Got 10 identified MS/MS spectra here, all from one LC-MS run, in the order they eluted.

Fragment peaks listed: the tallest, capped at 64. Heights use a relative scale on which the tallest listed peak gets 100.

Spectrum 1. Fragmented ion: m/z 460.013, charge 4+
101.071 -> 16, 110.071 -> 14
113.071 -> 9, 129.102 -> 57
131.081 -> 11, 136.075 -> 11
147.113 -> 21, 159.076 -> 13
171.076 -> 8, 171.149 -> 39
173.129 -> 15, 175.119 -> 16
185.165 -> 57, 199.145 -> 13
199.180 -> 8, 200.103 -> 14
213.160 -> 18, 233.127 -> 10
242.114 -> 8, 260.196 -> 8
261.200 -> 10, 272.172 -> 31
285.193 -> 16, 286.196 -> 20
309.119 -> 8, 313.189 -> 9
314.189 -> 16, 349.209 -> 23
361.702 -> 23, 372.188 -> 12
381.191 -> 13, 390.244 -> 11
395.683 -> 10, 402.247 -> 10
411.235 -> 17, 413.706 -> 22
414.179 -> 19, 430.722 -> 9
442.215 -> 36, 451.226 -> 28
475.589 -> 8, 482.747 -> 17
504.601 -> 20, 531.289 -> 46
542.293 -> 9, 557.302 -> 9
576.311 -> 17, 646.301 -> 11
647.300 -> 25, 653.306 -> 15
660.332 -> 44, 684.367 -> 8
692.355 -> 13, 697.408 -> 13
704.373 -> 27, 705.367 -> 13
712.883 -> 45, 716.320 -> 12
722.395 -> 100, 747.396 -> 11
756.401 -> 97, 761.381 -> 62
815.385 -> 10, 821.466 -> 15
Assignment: VILSGGQEKIDKRHEK - 90%
Calculated monoisotopic mass: 1836.0217 Da
Order taken from the database: V1-I2, G6-D11, K12-E15
Assigned peaks: {"y13(2+)": 756.401, "a2": 185.165, "y1-18": 129.102, "y12(2+)": 712.883, "y12-17(2+)": 704.373, "y5(2+)": 349.209, "y1": 147.113, "y13(3+)": 504.601, "b2": 213.160, "immonium Q": 101.071, "immonium H": 110.071, "y5": 697.408, "y13-18(2+)": 747.396, "y14(3+)": 542.293, "y11(2+)": 684.367, "y12(3+)": 475.589}

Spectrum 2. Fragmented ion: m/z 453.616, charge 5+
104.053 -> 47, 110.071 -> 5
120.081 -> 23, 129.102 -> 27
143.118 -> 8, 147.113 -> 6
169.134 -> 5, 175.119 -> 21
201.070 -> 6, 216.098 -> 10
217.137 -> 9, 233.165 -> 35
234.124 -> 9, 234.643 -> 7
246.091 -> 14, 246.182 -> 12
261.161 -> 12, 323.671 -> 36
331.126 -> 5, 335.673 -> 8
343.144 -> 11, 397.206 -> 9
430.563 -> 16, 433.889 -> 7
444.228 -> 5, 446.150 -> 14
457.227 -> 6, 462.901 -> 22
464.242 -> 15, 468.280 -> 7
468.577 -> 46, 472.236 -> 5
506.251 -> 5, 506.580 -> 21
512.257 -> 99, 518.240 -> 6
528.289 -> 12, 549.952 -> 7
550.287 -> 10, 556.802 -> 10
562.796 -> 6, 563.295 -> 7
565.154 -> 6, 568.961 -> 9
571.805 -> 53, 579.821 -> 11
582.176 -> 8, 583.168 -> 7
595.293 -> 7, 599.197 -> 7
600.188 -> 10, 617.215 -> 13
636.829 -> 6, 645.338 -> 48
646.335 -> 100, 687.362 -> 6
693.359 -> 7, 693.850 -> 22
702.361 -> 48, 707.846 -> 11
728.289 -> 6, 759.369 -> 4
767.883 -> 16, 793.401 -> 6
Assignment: TNDDNGLMNFSKKESDRHR - 99%
Calculated monoisotopic mass: 2263.0400 Da
Order taken from the database: T1-N2, K13-E14, S15-D16, R17-H18
Assigned peaks: {"y12(3+)": 512.257, "y9(2+)": 571.805, "y10(2+)": 645.338, "y11(2+)": 702.361, "immonium M": 104.053, "y11(3+)": 468.577, "immonium F": 120.081, "y11-17(2+)": 693.850, "y1": 175.119, "y10(3+)": 430.563, "y12(2+)": 767.883, "y7(2+)": 464.242, "internal MN": 246.091, "b4": 446.150, "b6": 617.215, "y8(2+)": 528.289, "b6-17": 600.188, "b2": 216.098, "y13(3+) M+1": 550.287, "y14(3+)": 568.961, "y5(2+)": 335.673, "y3(2+)": 234.643, "y13(3+)": 549.952, "y9-17(2+)": 563.295, "y11-18(2+)": 693.359, "y3": 468.280, "y9-18(2+)": 562.796, "y10-17(2+)": 636.829, "b3": 331.126, "immonium H": 110.071, "y12-17(2+)": 759.369}

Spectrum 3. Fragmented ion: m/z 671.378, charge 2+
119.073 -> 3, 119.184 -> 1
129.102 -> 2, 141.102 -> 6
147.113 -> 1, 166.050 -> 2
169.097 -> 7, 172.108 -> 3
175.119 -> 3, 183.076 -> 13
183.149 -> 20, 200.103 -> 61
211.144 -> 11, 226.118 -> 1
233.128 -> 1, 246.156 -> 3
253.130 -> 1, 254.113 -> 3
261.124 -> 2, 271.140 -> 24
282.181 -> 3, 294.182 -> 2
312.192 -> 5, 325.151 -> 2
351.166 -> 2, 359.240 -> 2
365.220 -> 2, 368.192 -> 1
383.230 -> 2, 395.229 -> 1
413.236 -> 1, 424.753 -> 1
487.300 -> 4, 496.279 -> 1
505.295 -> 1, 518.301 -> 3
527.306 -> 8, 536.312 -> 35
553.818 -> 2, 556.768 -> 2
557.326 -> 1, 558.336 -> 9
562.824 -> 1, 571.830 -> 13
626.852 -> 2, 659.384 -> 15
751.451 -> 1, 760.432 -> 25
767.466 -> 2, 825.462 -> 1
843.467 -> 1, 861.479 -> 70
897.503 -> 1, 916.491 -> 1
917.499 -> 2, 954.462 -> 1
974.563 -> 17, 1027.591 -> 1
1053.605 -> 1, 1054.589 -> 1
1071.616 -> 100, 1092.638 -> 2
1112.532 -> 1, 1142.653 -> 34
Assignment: AQAPITTTAQLAR - 99%
Calculated monoisotopic mass: 1340.7412 Da
Order taken from the database: A1-Q2
Assigned peaks: {"y10": 1071.616, "y8": 861.479, "b2": 200.103, "y10(2+)": 536.312, "y11": 1142.653, "y7": 760.432, "b3": 271.140, "internal PI-28": 183.149, "y9": 974.563, "y6": 659.384, "b2-17": 183.076, "y11(2+)": 571.830, "internal PI": 211.144, "y5": 558.336, "y10-18(2+)": 527.306, "internal AP": 169.097, "internal AP-28": 141.102, "internal PIT": 312.192, "y4": 487.300, "y1": 175.119, "internal API": 282.181, "b3-17": 254.113, "a2": 172.108, "y2": 246.156, "y3": 359.240, "internal APIT": 383.230, "internal PIT-18": 294.182, "b4-17": 351.166, "y12-18(2+)": 626.852, "y10-17": 1054.589, "y11-18(2+)": 562.824, "y8-18": 843.467, "b4": 368.192, "y10-18": 1053.605, "b3-18": 253.130}

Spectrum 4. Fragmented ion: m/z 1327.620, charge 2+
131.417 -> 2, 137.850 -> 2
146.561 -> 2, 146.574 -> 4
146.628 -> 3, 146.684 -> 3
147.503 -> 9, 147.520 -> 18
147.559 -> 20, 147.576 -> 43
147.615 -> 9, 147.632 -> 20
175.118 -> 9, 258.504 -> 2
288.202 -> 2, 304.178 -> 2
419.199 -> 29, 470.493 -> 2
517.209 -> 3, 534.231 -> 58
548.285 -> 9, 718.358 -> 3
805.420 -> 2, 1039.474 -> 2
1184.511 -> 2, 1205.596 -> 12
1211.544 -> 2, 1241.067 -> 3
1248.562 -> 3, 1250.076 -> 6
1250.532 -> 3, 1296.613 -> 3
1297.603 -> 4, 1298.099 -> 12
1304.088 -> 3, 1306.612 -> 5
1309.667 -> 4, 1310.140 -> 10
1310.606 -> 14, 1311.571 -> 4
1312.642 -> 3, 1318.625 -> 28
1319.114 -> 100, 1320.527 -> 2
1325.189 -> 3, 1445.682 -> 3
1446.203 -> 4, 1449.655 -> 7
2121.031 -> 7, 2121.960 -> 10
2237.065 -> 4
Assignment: RFDDALSAYGSHEGAASNKEEMLR - 90%
Calculated monoisotopic mass: 2653.2191 Da
Order taken from the database: R1-F2, A5-L6, S7-Y9, G10-E13, G14-N18, K19-E20, E21-M22
Assigned peaks: {"precursor-17(2+)": 1319.114, "b4": 534.231, "b3": 419.199, "precursor-18(2+)": 1318.625, "y11": 1205.596, "y1": 175.118, "y4": 548.285, "b13": 1449.655, "y20": 2121.031, "b6": 718.358, "b4-17": 517.209, "y23-17(2+)": 1241.067, "b9": 1039.474, "y6": 805.420, "b2": 304.178, "y2": 288.202}

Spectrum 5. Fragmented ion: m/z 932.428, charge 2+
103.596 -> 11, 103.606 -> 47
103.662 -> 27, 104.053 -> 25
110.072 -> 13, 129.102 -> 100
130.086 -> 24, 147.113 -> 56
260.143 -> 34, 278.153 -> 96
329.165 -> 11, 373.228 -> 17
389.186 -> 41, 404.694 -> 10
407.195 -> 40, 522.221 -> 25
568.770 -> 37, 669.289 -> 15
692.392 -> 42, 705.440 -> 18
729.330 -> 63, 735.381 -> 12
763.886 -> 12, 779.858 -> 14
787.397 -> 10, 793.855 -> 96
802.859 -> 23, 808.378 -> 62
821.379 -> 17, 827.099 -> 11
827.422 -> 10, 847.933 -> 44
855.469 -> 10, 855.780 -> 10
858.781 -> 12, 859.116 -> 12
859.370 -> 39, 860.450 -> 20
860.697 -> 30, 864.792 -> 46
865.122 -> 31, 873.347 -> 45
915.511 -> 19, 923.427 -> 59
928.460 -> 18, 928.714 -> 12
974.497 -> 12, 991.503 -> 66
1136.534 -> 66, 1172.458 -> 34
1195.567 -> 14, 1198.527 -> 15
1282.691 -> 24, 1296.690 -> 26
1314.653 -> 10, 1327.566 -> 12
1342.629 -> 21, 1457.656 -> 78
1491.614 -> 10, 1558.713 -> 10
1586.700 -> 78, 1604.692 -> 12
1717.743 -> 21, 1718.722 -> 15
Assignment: MKIYRPSDTCFDEMK - 99%
Calculated monoisotopic mass: 1862.8365 Da
Order taken from the database: M1-K2, Y4-R5, P6-D8, T9-C10
Assigned peaks: {"y1-18": 129.102, "y2": 278.153, "b13(2+)": 793.855, "b12": 1457.656, "b13": 1586.700, "b8": 991.503, "b12(2+)": 729.330, "precursor-18(2+)": 923.427, "y1": 147.113, "y7": 873.347, "b5": 692.392, "y3-18": 389.186, "y3": 407.195, "b14(2+)": 859.370, "y10": 1172.458, "b2": 260.143, "y4": 522.221, "immonium M": 104.053, "y1-17": 130.086, "y13(2+)": 802.859, "b14": 1717.743, "b11": 1342.629, "b3": 373.228, "y5": 669.289, "b10": 1195.567, "y13": 1604.692, "y12": 1491.614, "a13": 1558.713}

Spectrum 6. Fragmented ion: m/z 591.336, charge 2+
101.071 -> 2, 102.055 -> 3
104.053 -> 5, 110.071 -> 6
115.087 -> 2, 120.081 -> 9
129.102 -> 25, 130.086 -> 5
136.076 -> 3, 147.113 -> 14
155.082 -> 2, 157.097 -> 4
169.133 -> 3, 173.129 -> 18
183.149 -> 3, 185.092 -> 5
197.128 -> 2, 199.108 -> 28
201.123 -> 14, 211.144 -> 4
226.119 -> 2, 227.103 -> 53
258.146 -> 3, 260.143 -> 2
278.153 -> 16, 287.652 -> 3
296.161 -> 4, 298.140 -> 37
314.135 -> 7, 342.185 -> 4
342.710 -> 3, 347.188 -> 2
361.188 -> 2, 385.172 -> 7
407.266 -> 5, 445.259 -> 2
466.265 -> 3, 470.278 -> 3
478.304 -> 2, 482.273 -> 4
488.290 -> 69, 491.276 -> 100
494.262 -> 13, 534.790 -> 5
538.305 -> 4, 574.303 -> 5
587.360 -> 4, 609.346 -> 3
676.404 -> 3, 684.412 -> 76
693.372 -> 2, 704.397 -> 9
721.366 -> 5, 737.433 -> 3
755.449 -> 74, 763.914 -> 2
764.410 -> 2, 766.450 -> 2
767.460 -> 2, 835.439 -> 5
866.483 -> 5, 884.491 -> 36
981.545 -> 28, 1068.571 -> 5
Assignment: ISPEAPVPIMK - 99%
Calculated monoisotopic mass: 1180.6526 Da
Order taken from the database: P8-I9
Assigned peaks: {"y9(2+)": 491.276, "y6": 684.412, "y7": 755.449, "y4": 488.290, "internal PE": 227.103, "internal PEA": 298.140, "y8": 884.491, "y9": 981.545, "internal PE-28": 199.108, "y1-18": 129.102, "a2": 173.129, "y2": 278.153, "b2": 201.123, "y1": 147.113, "internal PEAPV": 494.262, "internal SPE": 314.135, "internal SPEA": 385.172, "y1-17": 130.086, "y10": 1068.571, "y10(2+)": 534.790, "internal PVPI": 407.266, "y8-18": 866.483, "internal SP": 185.092, "immonium M": 104.053, "y5": 587.360, "internal PIM": 342.185, "internal PVPIM": 538.305, "internal PI": 211.144, "internal SP-28": 157.097, "y9-18(2+)": 482.273, "internal PI-28": 183.149, "immonium E": 102.055, "internal PV-28": 169.133, "y4-18": 470.278, "y6(2+)": 342.710, "internal PV": 197.128, "y2-18": 260.143}

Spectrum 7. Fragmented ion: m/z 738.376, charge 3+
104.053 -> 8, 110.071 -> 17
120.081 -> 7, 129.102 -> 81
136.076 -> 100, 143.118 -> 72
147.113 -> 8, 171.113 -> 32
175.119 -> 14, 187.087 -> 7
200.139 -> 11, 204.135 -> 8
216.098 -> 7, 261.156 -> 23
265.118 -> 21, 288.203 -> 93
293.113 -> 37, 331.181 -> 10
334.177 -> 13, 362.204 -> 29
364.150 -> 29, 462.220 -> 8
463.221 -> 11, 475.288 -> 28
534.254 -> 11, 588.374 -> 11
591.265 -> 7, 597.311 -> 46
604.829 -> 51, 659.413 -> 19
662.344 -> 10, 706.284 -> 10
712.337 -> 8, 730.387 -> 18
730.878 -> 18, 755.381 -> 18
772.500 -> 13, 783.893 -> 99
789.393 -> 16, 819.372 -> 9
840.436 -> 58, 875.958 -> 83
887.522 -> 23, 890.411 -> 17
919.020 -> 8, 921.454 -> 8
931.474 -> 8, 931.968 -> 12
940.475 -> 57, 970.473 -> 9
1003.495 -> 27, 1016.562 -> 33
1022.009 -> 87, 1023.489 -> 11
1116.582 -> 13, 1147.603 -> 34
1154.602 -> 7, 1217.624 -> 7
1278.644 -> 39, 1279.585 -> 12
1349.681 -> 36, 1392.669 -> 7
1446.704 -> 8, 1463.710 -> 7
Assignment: AVYEALGWDVRQIDGHDIR - 99%
Calculated monoisotopic mass: 2212.1025 Da
Order taken from the database: A1-V2, V10-I13, G15-D17
Assigned peaks: {"immonium Y": 136.076, "y13(2+)": 783.893, "y2": 288.203, "y17(2+)": 1022.009, "y15(2+)": 875.958, "a2": 143.118, "y14(2+)": 840.436, "y16(2+)": 940.475, "y10(2+)": 604.829, "y5": 597.311, "internal YE": 293.113, "b2": 171.113, "internal YEA": 364.150, "internal YE-28": 265.118, "y12(2+)": 755.381, "immonium H": 110.071, "y1": 175.119, "b3": 334.177, "y16-17(2+)": 931.968, "b4": 463.221, "b5": 534.254, "y11(2+)": 662.344, "y6": 712.337, "y16-18(2+)": 931.474}

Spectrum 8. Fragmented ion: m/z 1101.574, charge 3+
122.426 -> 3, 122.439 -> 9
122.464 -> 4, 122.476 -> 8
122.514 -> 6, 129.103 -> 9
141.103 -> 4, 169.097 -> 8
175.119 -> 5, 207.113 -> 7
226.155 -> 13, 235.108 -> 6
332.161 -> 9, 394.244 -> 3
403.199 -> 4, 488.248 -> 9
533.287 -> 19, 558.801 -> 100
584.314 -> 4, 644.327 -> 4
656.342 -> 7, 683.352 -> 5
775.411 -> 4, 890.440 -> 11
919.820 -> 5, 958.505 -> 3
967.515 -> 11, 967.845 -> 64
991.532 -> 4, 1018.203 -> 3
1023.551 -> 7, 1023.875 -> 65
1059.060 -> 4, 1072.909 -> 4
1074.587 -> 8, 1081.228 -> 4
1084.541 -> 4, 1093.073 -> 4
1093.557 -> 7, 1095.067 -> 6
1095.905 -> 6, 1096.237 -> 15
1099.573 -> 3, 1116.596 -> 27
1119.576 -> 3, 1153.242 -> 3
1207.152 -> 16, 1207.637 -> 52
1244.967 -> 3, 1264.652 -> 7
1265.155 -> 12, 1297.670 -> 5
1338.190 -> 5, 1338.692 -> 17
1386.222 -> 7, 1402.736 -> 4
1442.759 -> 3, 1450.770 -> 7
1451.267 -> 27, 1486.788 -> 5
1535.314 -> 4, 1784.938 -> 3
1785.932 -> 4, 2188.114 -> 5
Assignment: SFPAPKFDPTVTVSFHLTVDPRKSDQMVR - 90%
Calculated monoisotopic mass: 3301.6918 Da
Order taken from the database: S1-F2, P5-K6, P9-V13, S14-D20, P21-D25, Q26-V28
Assigned peaks: {"y9(2+)": 558.801, "y9": 1116.596, "y4": 533.287, "y21(2+)": 1207.152, "precursor-17(3+) M+1": 1096.237, "y22(2+) M+1": 1265.155, "b8": 890.440, "internal PKFD": 488.248, "b3": 332.161, "a2": 207.113, "y25(2+)": 1450.770, "y22(2+)": 1264.652, "internal PAPKFD": 656.342, "precursor-17(3+)": 1095.905, "b2": 235.108, "y23(2+)": 1338.190, "y1": 175.119, "b7": 775.411, "b4": 403.199, "internal PRKSD": 584.314, "y9-17": 1099.573, "internal PAPK": 394.244, "y16(2+)": 958.505}

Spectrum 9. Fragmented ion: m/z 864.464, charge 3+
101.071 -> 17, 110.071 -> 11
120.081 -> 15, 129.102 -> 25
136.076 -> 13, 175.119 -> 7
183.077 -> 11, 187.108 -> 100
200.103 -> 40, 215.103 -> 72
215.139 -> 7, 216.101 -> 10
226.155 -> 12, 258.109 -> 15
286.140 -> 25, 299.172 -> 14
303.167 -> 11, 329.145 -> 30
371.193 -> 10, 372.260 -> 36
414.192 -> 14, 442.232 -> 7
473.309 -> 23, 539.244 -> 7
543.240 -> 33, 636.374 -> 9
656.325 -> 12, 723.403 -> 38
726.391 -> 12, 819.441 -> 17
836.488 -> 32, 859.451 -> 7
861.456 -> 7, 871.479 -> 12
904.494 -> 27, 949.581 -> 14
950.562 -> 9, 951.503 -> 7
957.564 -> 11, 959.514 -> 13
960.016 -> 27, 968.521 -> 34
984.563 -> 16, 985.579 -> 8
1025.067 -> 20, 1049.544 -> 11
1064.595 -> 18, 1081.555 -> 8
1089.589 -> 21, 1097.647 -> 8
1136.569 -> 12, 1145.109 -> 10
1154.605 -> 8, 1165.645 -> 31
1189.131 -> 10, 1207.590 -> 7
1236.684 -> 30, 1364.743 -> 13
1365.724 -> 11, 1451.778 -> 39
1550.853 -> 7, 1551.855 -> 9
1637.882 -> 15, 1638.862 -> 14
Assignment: DVAQEIQGLSVSQATDILSYTPKK - 90%
Calculated monoisotopic mass: 2590.3490 Da
Order taken from the database: D1-V2, G8-L9, P22-K24
Assigned peaks: {"a2": 187.108, "b2": 215.103, "internal AQ": 200.103, "y13": 1451.778, "y6": 723.403, "y3": 372.260, "y18(2+)": 968.521, "b5": 543.240, "y7": 836.488, "y10": 1165.645, "y11": 1236.684, "internal AQE": 329.145, "y18-17(2+)": 960.016, "y17(2+)": 904.494, "y1-18": 129.102, "b3": 286.140, "y4": 473.309, "y20(2+)": 1089.589, "y19(2+)": 1025.067, "y9": 1064.595, "immonium Q": 101.071, "y15(2+)": 819.441, "internal QE": 258.109, "y15": 1637.882, "y8": 949.581, "internal VAQ": 299.172, "immonium Y": 136.076, "y18-18(2+)": 959.514, "y12": 1364.743, "b6": 656.325, "internal PK": 226.155, "y13(2+)": 726.391, "y21-17(2+)": 1145.109, "internal QEI": 371.193, "y22(2+)": 1189.131, "y5": 636.374, "y14 M+1": 1551.855, "internal AQEI": 442.232, "y14": 1550.853}

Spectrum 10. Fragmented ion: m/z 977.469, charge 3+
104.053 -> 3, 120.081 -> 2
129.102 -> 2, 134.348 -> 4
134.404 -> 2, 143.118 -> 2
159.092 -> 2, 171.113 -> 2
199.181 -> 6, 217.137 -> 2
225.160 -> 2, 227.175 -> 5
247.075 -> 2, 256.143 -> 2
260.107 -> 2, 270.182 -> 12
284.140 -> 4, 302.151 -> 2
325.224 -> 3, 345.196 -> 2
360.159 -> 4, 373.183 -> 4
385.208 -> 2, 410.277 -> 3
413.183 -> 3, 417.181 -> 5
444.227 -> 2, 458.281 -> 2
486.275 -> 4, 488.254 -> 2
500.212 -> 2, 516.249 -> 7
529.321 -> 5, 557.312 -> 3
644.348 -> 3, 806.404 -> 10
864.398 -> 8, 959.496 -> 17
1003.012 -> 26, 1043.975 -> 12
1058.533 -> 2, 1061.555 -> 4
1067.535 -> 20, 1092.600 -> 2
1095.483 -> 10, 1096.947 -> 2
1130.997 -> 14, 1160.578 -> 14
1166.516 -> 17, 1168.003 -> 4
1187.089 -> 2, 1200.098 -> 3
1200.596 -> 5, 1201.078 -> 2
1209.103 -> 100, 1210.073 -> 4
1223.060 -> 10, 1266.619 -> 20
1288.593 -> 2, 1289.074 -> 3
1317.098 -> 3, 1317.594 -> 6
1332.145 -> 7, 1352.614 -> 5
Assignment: LLAGMLAACPFDSEMFGDASLSSRPMGR - 90%
Calculated monoisotopic mass: 2929.3595 Da
Order taken from the database: P10-D12, S13-D18, A19-R28
Assigned peaks: {"y22(2+)": 1166.516, "y21(2+)": 1130.997, "y19(2+)": 1043.975, "y23(2+)": 1223.060, "y20(2+)": 1095.483, "y16(2+)": 864.398, "a2": 199.181, "y25(2+) M+1": 1317.594, "b2": 227.175, "y26(2+)": 1352.614, "internal PFD": 360.159, "b5": 486.275, "y10": 1061.555, "immonium M": 104.053, "y25(2+)": 1317.098, "immonium F": 120.081, "a5": 458.281, "internal AGM": 260.107, "y24(2+)": 1288.593}
Apparently also in the isolation window: VGLMDPWESPYYIILNANPDDRTPR/3 at m/z 978.15, with b3 270.182, b5 516.249, y4 529.321, y5 644.348

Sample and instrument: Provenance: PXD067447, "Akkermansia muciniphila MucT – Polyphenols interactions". Species sampled: Akkermansia muciniphila ATCC BAA-835. Sample details: strain: MucT (ATCC BAA-835); material: cells; medium: basal medium; treatment: vehicle control; time: 21 h. Digest: trypsin. Spectra were acquired by HCD fragmentation; the instrument was Orbitrap Exploris 480.